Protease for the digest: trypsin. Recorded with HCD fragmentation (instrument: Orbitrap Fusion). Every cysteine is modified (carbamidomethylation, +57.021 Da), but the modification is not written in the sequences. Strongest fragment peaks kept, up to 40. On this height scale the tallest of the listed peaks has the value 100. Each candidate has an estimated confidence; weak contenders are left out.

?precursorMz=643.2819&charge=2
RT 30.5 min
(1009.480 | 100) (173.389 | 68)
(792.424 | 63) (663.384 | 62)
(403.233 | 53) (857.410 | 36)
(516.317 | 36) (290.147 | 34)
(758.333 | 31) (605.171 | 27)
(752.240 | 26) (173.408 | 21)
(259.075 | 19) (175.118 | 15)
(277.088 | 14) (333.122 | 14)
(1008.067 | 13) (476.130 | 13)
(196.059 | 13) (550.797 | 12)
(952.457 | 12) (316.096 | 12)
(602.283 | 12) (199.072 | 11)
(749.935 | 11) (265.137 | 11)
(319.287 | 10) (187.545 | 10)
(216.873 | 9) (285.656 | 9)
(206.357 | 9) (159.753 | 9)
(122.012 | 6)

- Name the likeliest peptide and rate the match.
  1. EM[+15.9949]GCEFIIDR (99%)

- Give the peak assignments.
  175.118 is y1 | 259.075 is b2-H2O | 277.088 is b2 | 290.147 is y2 | 316.096 is b3-H2O | 403.233 is y3 | 476.130 is b4-H2O | 516.317 is y4 | 605.171 is b5-H2O | 663.384 is y5 | 752.240 is b6-H2O | 792.424 is y6 | 952.457 is y7 | 1009.480 is y8

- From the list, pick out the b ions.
  b2.

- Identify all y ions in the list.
  y1, y2, y3, y4, y5, y6, y7 and y8.